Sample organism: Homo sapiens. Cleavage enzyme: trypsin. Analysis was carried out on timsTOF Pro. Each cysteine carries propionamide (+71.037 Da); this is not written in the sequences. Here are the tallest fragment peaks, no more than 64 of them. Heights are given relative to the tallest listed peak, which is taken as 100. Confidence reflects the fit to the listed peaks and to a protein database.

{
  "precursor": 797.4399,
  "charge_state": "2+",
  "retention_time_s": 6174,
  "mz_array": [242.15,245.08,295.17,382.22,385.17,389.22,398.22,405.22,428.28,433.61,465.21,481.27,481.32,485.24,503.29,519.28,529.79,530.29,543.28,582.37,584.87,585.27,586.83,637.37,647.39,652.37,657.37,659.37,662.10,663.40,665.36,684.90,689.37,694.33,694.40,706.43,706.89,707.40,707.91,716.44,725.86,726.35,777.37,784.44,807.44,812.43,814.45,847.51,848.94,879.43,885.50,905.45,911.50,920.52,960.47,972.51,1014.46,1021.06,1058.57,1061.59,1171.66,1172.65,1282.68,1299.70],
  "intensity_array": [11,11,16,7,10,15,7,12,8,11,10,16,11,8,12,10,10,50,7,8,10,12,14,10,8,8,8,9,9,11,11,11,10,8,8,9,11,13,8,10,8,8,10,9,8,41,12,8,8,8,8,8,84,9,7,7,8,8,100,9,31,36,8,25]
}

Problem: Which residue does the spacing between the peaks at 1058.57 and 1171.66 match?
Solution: The gap amounts to 113.09; the matching residue is leucine or isoleucine (L/I) at residue mass 113.08.

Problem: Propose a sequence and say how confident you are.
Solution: {"VPGINPSFVFLQLY": "high, 98%"}

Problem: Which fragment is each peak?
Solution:
295.17	y2+
481.27	b5+
665.36	b7+
812.43	b8+
911.50	b9+
1058.57	b10+
1171.66	b11+
1299.70	b12+
519.28	y4-NH3+
1282.68	b12-NH3+
784.44	a8+
389.22	internal FLQ
1172.65	b11+ iso1

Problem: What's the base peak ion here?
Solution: The m/z 1058.57 peak is b10+, meaning the first 10 residues (VPGINPSFVF), charge 1+.

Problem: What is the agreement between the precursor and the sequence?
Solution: Calculated m/z 797.4374 implies an error of +3.1 ppm.

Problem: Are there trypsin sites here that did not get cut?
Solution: It has none.

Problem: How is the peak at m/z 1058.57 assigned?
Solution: The signal at m/z 1058.57 corresponds to b10+, namely the first 10 residues (VPGINPSFVF), charge 1+.